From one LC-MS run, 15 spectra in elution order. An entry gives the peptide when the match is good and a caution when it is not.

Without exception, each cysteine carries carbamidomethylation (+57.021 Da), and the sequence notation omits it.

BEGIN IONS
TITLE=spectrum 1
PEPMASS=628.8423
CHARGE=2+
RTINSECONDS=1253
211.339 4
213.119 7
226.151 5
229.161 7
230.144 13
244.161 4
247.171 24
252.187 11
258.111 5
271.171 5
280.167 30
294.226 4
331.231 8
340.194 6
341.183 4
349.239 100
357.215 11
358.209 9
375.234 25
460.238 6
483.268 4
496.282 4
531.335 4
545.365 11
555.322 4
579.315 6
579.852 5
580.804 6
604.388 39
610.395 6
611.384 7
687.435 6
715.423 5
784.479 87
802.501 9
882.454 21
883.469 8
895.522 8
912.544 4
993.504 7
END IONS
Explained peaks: 294.226 [y2]; 604.388 [y5]; 882.454 [y7]; 247.171 [b2]; 375.234 [b3]; 687.435 [y6-98]; 784.479 [y7-98]; 912.544 [y8-98]; 229.161 [b2-18]; 230.144 [b2-17]; 357.215 [b3-18]; 358.209 [b3-17]; 555.322 [b5-98]; 579.852 [precursor-98^2]
Best hit: NK[Label:2H(4)]QPT[Phospho]PVNIR[Label:13C(6)]
Confidence: 99%
Monoisotopic mass: 1255.6683 Da; Precursor error: +1.4 ppm; Share of listed intensity explained: 48%; Cleavages seen: 4 of 9; Organism: Homo sapiens; Neutral mass: 1255.670 Da

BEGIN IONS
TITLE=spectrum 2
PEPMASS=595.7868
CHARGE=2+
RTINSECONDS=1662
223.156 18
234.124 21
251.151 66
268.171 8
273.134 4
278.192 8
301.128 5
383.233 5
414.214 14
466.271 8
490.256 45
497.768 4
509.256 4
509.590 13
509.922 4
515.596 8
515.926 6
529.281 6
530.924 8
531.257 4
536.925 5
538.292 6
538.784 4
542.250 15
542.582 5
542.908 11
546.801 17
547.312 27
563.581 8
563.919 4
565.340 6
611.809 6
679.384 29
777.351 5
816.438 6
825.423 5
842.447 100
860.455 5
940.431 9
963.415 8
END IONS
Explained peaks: 383.233 [y3]; 777.351 [y6]; 940.431 [y7]; 251.151 [b2]; 414.214 [b3]; 466.271 [y4-98]; 565.340 [y5-98]; 679.384 [y6-98]; 842.447 [y7-98]; 490.256 [y8-98^2]; 223.156 [a2]; 546.801 [precursor-98^2]; 273.134 [internal HY-28]; 301.128 [internal HY]
Best hit: LHYNVT[Phospho]TTR[Label:13C(6)]
Confidence: 80%
Not ruled out: LHYNVTT[Phospho]TR[Label:13C(6)] (prob. 10%); LHYNVTTT[Phospho]R[Label:13C(6)] (prob. 5%)
Organism: Homo sapiens; Neutral mass: 1189.559 Da

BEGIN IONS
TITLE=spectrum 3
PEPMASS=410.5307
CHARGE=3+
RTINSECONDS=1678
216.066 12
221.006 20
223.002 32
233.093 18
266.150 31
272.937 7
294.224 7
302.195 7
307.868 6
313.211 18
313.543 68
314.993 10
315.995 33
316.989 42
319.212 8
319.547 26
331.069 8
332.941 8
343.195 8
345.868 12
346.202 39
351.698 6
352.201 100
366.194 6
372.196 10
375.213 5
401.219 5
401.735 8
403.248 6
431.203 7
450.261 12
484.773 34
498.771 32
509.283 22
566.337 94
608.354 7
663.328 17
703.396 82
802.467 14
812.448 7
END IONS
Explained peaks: 294.224 [y2]; 566.337 [y5]; 703.396 [y6]; 352.201 [y6^2]; 802.467 [y7]; 401.735 [y7^2]; 450.261 [y8^2]; 331.069 [b2]; 343.195 [y6-18^2]; 484.773 [y9-98^2]; 233.093 [b2-98]
Best hit: YS[Phospho]PVHGSQLR[Label:13C(6)]
Confidence: 98%
Monoisotopic mass: 1228.5697 Da; Precursor error: +0.5 ppm; Share of listed intensity explained: 43%; Cleavages seen: 5 of 9; Organism: Homo sapiens; Neutral mass: 1228.570 Da

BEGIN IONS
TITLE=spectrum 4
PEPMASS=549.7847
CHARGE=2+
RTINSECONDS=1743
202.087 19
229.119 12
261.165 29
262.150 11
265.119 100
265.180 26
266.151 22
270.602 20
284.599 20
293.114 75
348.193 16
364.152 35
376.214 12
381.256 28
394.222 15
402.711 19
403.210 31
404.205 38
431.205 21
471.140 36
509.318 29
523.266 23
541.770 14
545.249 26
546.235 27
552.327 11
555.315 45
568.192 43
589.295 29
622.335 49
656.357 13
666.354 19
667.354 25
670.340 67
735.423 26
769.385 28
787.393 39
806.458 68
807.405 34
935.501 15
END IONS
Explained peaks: 265.180 [y2]; 394.222 [y3]; 523.266 [y4]; 622.335 [y5]; 735.423 [y6]; 806.458 [y7]; 935.501 [y8]; 293.114 [b2]; 364.152 [b3]; 376.214 [y3-18]; 265.119 [a2]
Best hit: YEAIVEENK[Label:2H(4)]
Confidence: 99%
Monoisotopic mass: 1097.5543 Da; Precursor error: +0.5 ppm; Share of listed intensity explained: 37%; Cleavages seen: 7 of 8; Organism: Homo sapiens; Neutral mass: 1097.555 Da

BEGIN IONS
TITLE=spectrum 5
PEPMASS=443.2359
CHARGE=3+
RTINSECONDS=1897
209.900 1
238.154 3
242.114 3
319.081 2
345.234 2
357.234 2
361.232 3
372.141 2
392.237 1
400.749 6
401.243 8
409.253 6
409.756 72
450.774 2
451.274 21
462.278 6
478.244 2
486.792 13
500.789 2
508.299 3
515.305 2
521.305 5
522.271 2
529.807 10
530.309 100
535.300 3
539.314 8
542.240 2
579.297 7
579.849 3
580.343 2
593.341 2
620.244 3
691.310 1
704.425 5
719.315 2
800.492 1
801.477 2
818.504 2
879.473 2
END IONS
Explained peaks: 462.278 [y4]; 361.232 [y6^2]; 818.504 [y7]; 409.756 [y7^2]; 579.297 [y10^2]; 704.425 [y6-17]; 800.492 [y7-18]; 801.477 [y7-17]; 400.749 [y7-18^2]; 401.243 [y7-17^2]; 451.274 [y8-98^2]; 486.792 [y9-98^2]; 530.309 [y10-98^2]; 579.849 [y11-98^2]; 357.234 [internal PPR[Label:13C(6)]]
Best hit: AVSAT[Phospho]PPR[Label:13C(6)]PPSR[Label:13C(6)]
Confidence: 99%
Monoisotopic mass: 1326.6848 Da; Precursor error: +0.8 ppm; Share of listed intensity explained: 78%; Cleavages seen: 4 of 11; Organism: Homo sapiens; Neutral mass: 1326.686 Da

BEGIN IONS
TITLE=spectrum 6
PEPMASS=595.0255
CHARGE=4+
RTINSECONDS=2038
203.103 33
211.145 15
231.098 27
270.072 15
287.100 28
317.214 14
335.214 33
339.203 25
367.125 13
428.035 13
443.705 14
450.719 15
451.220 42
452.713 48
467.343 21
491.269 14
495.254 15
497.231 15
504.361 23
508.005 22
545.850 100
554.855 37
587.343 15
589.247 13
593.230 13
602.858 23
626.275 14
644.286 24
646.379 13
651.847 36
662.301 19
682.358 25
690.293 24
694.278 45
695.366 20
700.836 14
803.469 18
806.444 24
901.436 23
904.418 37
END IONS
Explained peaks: 467.343 [y4]; 700.836 [y12^2]; 231.098 [b2]; 662.301 [b7]; 651.847 [y12-98^2]; 695.366 [y13-98^2]; 644.286 [b7-18]; 203.103 [a2]
Best hit: TESVTSGPMSPEGS[Phospho]PSK[Label:2H(4)]S[Phospho]PSK[Label:2H(4)]K[Label:2H(4)]
Confidence: 40%
Not ruled out: TESVTSGPMSPEGSPS[Phospho]K[Label:2H(4)]S[Phospho]PSK[Label:2H(4)]K[Label:2H(4)] (prob. 10%); TESVTSGPMSPEGS[Phospho]PS[Phospho]K[Label:2H(4)]SPSK[Label:2H(4)]K[Label:2H(4)] (prob. 5%)
Neutral mass: 2376.073 Da

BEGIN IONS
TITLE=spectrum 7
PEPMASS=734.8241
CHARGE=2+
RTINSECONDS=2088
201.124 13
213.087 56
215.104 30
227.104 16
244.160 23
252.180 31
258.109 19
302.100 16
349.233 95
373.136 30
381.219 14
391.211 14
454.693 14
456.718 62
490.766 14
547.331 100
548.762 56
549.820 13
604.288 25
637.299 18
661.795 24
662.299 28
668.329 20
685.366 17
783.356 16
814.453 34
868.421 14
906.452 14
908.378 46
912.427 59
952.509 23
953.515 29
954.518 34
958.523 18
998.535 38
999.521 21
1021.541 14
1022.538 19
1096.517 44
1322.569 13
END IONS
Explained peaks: 252.180 [y2]; 547.331 [y5]; 912.427 [y8]; 456.718 [y8^2]; 1096.517 [y10]; 548.762 [y10^2]; 258.109 [b3]; 373.136 [b4]; 814.453 [y8-98]; 998.535 [y10-98]; 213.087 [internal DP]; 302.100 [internal DAD]
Best hit: ADADPSPTS[Phospho]PPTAR[Label:13C(6)]
Confidence: 70%
Not ruled out: ADADPSPT[Phospho]SPPTAR[Label:13C(6)] (prob. 5%)
Neutral mass: 1467.634 Da

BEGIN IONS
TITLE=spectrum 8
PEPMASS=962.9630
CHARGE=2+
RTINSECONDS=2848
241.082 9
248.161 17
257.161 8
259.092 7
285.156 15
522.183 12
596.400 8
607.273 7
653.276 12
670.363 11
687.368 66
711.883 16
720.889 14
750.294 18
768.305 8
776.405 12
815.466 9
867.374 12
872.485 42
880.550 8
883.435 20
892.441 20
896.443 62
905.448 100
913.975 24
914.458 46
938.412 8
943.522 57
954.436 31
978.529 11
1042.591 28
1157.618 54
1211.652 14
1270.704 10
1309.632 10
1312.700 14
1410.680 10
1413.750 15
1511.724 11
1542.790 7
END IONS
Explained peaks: 978.529 [y8]; 1309.632 [y11]; 1410.680 [y12]; 1511.724 [y13]; 285.156 [b3]; 596.400 [y5-98]; 880.550 [y8-98]; 1211.652 [y11-98]; 1312.700 [y12-98]; 1413.750 [y13-98]; 1542.790 [y14-98]; 257.161 [a3]; 913.975 [precursor-98^2]
Best hit: GNIETTSEDGQVFS[Phospho]PK[Label:2H(4)]K[Label:2H(4)]
Confidence: 90%
Monoisotopic mass: 1923.9067 Da; Precursor error: +2.5 ppm; Share of listed intensity explained: 18%; Cleavages seen: 5 of 16; Organism: Homo sapiens; Neutral mass: 1923.911 Da

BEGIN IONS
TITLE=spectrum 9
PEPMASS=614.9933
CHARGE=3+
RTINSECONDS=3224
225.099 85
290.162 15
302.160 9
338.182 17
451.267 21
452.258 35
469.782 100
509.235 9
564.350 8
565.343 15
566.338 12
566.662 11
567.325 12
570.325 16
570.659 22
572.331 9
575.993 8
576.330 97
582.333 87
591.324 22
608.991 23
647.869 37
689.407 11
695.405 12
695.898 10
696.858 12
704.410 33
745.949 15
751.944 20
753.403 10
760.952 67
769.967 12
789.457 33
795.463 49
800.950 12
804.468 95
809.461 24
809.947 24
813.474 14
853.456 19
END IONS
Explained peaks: 452.258 [y4]; 565.343 [y5]; 469.782 [y8^2]; 696.858 [y12^2]; 753.403 [y13^2]; 809.947 [y14^2]; 853.456 [y15^2]; 225.099 [b2]; 338.182 [b3]; 451.267 [b4]; 564.350 [b5]; 591.324 [y11-98^2]; 647.869 [y12-98^2]; 704.410 [y13-98^2]; 760.952 [y14-98^2]; 804.468 [y15-98^2]; 695.898 [b13-98^2]; 582.333 [precursor-98^3]; 608.991 [precursor-18^3]
Best hit: HSLLLSSS[Phospho]PNR[Label:13C(6)]IPSSR[Label:13C(6)]
Confidence: 45%
Not ruled out: HSLLLS[Phospho]SSPNR[Label:13C(6)]IPSSR[Label:13C(6)] (prob. 35%); HSLLLSS[Phospho]SPNR[Label:13C(6)]IPSSR[Label:13C(6)] (prob. 15%)
Neutral mass: 1841.958 Da

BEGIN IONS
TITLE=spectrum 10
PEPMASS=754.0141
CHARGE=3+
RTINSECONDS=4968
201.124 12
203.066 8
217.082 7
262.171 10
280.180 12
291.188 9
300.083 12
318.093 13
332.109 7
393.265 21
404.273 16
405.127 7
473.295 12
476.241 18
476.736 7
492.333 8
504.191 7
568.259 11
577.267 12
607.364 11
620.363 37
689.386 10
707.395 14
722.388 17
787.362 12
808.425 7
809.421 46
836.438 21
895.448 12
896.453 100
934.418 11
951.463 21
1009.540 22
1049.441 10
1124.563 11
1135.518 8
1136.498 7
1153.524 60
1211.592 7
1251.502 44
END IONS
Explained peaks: 280.180 [y2]; 393.265 [y3]; 492.333 [y4]; 607.364 [y5]; 722.388 [y6]; 809.421 [y7]; 896.453 [y8]; 1009.540 [y9]; 1124.563 [y10]; 1211.592 [y11]; 291.188 [b2]; 404.273 [b3]; 934.418 [b7]; 1049.441 [b8]; 1251.502 [b10]; 262.171 [y2-18]; 473.295 [b4-98]; 620.363 [b5-98]; 707.395 [b6-98]; 787.362 [b6-18]; 836.438 [b7-98]; 951.463 [b8-98]; 476.241 [b8-98^2]; 1153.524 [b10-98]; 577.267 [b10-98^2]; 201.124 [internal LS]; 203.066 [internal DS]; 217.082 [internal SE]; 300.083 [internal DSD-18]; 318.093 [internal DSD]; 332.109 [internal SED]; 405.127 [internal SSDD]
Best hit: R[Label:13C(6)]QLS[Phospho]FSEDSDLSSDDVLEK[Label:2H(4)]
Confidence: 99%
Monoisotopic mass: 2259.0189 Da; Precursor error: +0.7 ppm; Share of listed intensity explained: 90%; Cleavages seen: 13 of 18; Organism: Homo sapiens; Neutral mass: 2259.020 Da

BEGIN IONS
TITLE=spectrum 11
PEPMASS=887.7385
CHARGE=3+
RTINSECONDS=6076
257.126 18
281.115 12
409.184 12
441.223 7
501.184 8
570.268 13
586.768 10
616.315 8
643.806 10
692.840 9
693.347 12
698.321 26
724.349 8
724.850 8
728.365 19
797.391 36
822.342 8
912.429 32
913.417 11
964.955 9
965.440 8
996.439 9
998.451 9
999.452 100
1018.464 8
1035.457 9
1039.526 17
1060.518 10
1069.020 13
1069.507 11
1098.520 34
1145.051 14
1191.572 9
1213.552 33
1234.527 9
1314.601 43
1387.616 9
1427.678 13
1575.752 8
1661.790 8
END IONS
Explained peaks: 441.223 [y3]; 570.268 [y4]; 698.321 [y5]; 797.391 [y6]; 912.429 [y7]; 999.452 [y8]; 1098.520 [y9]; 1213.552 [y10]; 1314.601 [y11]; 1427.678 [y12]; 1661.790 [y14]; 1069.020 [y18^2]; 257.126 [b3]; 1234.527 [b11]; 1060.518 [y18-17^2]
Best hit: GAQST[Phospho]PIQHSFLTDVSDVQEMER[Label:13C(6)]
Confidence: 75%
Not ruled out: GAQS[Phospho]TPIQHSFLTDVSDVQEMER[Label:13C(6)] (prob. 25%)
Organism: Homo sapiens; Neutral mass: 2660.194 Da

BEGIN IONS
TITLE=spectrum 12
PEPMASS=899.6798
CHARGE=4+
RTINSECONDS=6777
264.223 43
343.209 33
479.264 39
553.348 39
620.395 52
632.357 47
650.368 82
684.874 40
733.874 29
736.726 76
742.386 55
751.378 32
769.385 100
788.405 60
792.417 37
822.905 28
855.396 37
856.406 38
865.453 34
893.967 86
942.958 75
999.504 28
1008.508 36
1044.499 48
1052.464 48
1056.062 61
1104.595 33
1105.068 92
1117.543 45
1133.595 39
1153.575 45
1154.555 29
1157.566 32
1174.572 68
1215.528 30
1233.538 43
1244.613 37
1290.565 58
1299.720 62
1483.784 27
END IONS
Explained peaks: 264.223 [y2]; 620.395 [y6]; 1299.720 [y13]; 650.368 [y13^2]; 733.874 [y14^2]; 942.958 [y18^2]; 999.504 [y19^2]; 1153.575 [y22^2]; 769.385 [y22^3]; 788.405 [y23^3]; 632.357 [b6]; 1233.538 [b11]; 1290.565 [b12]; 856.406 [b16^2]; 684.874 [y14-98^2]; 1483.784 [y15-98]; 742.386 [y15-98^2]; 865.453 [y17-98^2]; 893.967 [y18-98^2]; 1056.062 [y21-98^2]; 1104.595 [y22-98^2]; 1052.464 [b10-18]; 1215.528 [b11-18]; 479.264 [internal PPNLG]
Best hit: K[Label:2H(4)]EELGASS[Phospho]PSYGPPNLGFVDS[Phospho]PSSGTHLGGLELK[Label:2H(4)]
Confidence: 65%
Not ruled out: K[Label:2H(4)]EELGAS[Phospho]SPSYGPPNLGFVDS[Phospho]PSSGTHLGGLELK[Label:2H(4)] (prob. 15%); K[Label:2H(4)]EELGASSPSY[Phospho]GPPNLGFVDS[Phospho]PSSGTHLGGLELK[Label:2H(4)] (prob. 10%)
Organism: Homo sapiens; Neutral mass: 3594.690 Da

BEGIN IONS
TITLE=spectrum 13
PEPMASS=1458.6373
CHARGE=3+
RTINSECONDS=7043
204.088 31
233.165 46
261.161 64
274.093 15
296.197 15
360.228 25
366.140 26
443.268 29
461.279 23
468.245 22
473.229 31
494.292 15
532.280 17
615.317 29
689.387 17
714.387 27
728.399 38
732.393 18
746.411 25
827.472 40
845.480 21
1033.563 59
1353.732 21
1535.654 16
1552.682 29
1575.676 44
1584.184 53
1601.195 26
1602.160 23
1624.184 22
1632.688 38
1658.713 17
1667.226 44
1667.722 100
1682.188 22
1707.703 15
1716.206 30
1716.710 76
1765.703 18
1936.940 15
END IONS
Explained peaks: 494.292 [y5]; 1033.563 [y10]; 1353.732 [y13]; 1936.940 [y17]; 261.161 [b2]; 360.228 [b3]; 461.279 [b4]; 689.387 [b6]; 746.411 [b7]; 845.480 [b8]; 1535.654 [y27-98^2]; 1584.184 [y28-98^2]; 1624.184 [y28-18^2]; 1716.206 [y30-98^2]; 443.268 [b4-18]; 728.399 [b7-18]; 827.472 [b8-18]; 233.165 [a2]; 1716.710 [y30-98^2 iso1]
Best hit: FIVTLDGVPS[Phospho]PPGYMS[Phospho]DQEEDM[Oxidation]CFEGMK[Label:2H(4)]PVNQTAASNK[Label:2H(4)]
Confidence: 80%
Neutral mass: 4372.890 Da

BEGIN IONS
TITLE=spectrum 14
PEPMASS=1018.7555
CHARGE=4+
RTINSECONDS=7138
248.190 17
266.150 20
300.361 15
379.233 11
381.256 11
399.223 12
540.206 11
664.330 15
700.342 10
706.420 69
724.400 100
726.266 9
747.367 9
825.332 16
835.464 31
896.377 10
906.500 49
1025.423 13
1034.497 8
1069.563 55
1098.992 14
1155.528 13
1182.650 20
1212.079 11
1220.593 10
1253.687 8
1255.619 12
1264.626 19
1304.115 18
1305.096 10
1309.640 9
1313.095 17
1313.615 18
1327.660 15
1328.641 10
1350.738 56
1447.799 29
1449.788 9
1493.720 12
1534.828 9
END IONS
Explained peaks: 381.256 [y3]; 706.420 [y6]; 835.464 [y7]; 906.500 [y8]; 1069.563 [y9]; 1182.650 [y10]; 1253.687 [y11]; 1350.738 [y12]; 1447.799 [y13]; 724.400 [y13^2]; 1534.828 [y14]; 540.206 [b5]; 726.266 [b7]; 825.332 [b8]; 896.377 [b9]; 1025.423 [b10]; 664.330 [b13^2]; 1098.992 [b21^2]; 1155.528 [b22^2]; 1212.079 [b23^2]; 1309.640 [b13-18]; 1493.720 [b15-98]; 747.367 [b15-98^2]; 1220.593 [b24-98^2]; 266.150 [internal PPA]; 379.233 [internal PPAL]
Best hit: ADSHEGEVAEGK[Label:2H(4)]LPS[Phospho]PPGPQELLDSPPALYAEPLDSLR[Label:13C(6)]
Confidence: 99%
Monoisotopic mass: 4070.9759 Da; Precursor error: +4.2 ppm; Share of listed intensity explained: 77%; Cleavages seen: 19 of 37; Organism: Homo sapiens; Neutral mass: 4070.993 Da

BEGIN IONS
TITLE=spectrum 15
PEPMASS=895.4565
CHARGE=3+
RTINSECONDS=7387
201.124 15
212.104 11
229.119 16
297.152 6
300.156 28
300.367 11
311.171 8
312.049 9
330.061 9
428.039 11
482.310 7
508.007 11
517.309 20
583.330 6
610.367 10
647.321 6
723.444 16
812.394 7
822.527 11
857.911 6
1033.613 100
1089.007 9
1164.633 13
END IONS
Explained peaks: 482.310 [y4]; 610.367 [y5]; 723.444 [y6]; 822.527 [y7]; 1033.613 [y9]; 517.309 [y9^2]; 1164.633 [y10]; 229.119 [b2]; 300.156 [b3]; 812.394 [b8-17]; 201.124 [a2]; 212.104 [internal PN]; 311.171 [internal PNV]
Best hit: DLALSNQSISNS[Phospho]PLMPNVLQTLSR[Label:13C(6)]
Confidence: 55%
Not ruled out: DLALSNQSIS[Phospho]NSPLMPNVLQTLSR[Label:13C(6)] (prob. 10%); DLALSNQS[Phospho]ISNSPLMPNVLQTLSR[Label:13C(6)] (prob. 10%); DLALS[Phospho]NQSISNSPLMPNVLQTLSR[Label:13C(6)] (prob. 10%)
Organism: Homo sapiens; Neutral mass: 2683.348 Da

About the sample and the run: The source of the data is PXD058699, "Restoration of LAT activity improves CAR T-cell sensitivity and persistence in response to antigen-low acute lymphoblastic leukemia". Origin (species): Homo sapiens. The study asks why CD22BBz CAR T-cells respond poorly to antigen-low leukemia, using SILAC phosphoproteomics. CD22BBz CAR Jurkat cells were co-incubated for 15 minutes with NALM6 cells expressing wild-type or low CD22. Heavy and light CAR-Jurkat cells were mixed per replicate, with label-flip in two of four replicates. The sample: strain: Jurkat (CD22BBz CAR clone) co-incubated with NALM6; material: cells; time: 15 min co-incubation; extract: phosphopeptides (TiO2 and Fe-NTA enrichment); fraction: high pH fraction 6. The proteins were cleaved with trypsin. Recorded with HCD fragmentation (instrument: Q Exactive HF-X).